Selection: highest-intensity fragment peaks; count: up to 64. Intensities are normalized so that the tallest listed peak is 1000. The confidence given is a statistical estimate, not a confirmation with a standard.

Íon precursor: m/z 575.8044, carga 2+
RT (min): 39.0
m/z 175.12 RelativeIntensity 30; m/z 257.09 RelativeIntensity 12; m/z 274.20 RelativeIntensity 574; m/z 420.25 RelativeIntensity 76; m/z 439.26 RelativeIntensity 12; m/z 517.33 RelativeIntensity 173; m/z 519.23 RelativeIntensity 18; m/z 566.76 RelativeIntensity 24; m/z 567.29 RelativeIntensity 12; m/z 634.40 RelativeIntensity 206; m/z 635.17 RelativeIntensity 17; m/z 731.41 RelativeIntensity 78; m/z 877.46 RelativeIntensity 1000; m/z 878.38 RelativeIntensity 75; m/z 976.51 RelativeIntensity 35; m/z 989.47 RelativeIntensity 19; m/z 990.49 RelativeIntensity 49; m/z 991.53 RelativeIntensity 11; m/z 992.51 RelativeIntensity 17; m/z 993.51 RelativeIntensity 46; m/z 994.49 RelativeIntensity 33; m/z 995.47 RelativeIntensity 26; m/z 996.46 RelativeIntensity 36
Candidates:
1. (tmtpro)-DVDQDVR (confidence 0.99)
Modified residues: a TMTpro tag on the N-terminus; Molecular formula: C41[13C]7H80N12[15N]2O18; Precursor error: -0.7 ppm; Matched intensity: 88%; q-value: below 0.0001; Measured neutral mass: 1149.594 Da; Order not fixed by the main ion series: V2-D3, Q4-D5
Peak annotations: 175.12: y1+, 274.20: y2+, 420.25: b1+, 517.33: y4+, 566.76: precursor-H2O++, 634.40: b3+, 731.41: y6+, 877.46: b5+, 878.38: b5+ M+1, 976.51: b6+

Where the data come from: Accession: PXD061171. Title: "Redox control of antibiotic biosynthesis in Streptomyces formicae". Taxonomy: Streptomyces formicae. Peptides were produced with trypsin as the protease. Data were collected with CID fragmentation on Orbitrap Eclipse. Expect fragment mass errors of up to 0.5 m/z.